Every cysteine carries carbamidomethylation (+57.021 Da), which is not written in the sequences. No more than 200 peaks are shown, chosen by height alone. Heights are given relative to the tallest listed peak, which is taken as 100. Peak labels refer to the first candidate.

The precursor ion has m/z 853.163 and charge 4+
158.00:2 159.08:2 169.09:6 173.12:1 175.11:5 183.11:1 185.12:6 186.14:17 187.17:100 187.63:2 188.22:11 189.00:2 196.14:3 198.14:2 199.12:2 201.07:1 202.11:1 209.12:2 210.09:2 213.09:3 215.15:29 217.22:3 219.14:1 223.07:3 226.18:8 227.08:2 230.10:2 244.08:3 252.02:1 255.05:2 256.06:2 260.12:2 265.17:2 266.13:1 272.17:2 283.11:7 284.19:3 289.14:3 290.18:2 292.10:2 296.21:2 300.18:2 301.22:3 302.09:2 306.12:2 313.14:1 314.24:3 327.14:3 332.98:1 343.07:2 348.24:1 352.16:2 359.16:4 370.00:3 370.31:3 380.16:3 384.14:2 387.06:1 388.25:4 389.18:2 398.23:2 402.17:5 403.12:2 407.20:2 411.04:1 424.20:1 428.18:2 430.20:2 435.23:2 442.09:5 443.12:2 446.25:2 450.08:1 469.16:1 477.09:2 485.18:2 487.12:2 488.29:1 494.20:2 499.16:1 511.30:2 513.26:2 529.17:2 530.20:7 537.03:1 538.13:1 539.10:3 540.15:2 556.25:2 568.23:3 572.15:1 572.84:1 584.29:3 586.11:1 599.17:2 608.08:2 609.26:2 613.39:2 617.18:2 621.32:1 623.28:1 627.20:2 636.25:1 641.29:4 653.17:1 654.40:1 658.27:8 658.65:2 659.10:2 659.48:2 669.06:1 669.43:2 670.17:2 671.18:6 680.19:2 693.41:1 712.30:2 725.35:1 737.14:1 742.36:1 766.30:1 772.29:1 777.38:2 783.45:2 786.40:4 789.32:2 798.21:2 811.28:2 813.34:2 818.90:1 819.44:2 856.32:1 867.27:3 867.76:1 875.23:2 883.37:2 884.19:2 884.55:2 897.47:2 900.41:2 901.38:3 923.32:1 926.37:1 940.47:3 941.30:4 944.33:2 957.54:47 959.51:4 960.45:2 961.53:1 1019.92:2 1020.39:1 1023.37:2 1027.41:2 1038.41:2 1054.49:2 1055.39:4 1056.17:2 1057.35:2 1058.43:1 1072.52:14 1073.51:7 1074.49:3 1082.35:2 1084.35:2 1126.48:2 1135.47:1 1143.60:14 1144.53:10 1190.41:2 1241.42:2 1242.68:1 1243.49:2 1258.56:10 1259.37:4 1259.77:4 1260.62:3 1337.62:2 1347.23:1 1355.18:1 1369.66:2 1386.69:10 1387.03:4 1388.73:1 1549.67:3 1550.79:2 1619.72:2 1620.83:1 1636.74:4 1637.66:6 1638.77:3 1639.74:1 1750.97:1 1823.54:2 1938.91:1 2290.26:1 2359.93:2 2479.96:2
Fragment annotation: 175.11 = y1, 289.14 = y2, 402.17 = y3, 530.20 = y4, 658.27 = y5, 786.40 = y6, 900.41 = y7, 957.54 = y8, 1072.52 = y9, 1143.60 = y10, 1258.56 = y11, 1386.69 = y12, 1549.67 = y13, 1636.74 = y14, 215.15 = b2, 314.24 = b3, 272.17 = y2-NH3, 641.29 = y5-NH3, 187.17 = a2, 403.12 = y3 M+1, 1073.51 = y9 M+1, 1144.53 = y10 M+1, 1259.37 = y11 M+1, 1550.79 = y13 M+1
Peptide: TIVSDGKPQTDNDTGMISYKDAN[+0.9840]GNKQQINR
Chance of being right: 0.95
Other candidates: none in contention
Modified residues: deamidation on N23 | Chemical formula: C140H229N43O54S | Matched intensity: 44% | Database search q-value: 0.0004 | Protein: Uncharacterized lipoprotein YgdI (ygdI, P65292) | Residues: 34-64 | Neutral mass: 3408.623 Da

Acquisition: Origin (species): Escherichia coli. Sample conditions: material: cells. Digestion protease: trypsin. Data acquired on Orbitrap Fusion Lumos. Fragments were measured at unit resolution, so match them within 0.5 m/z.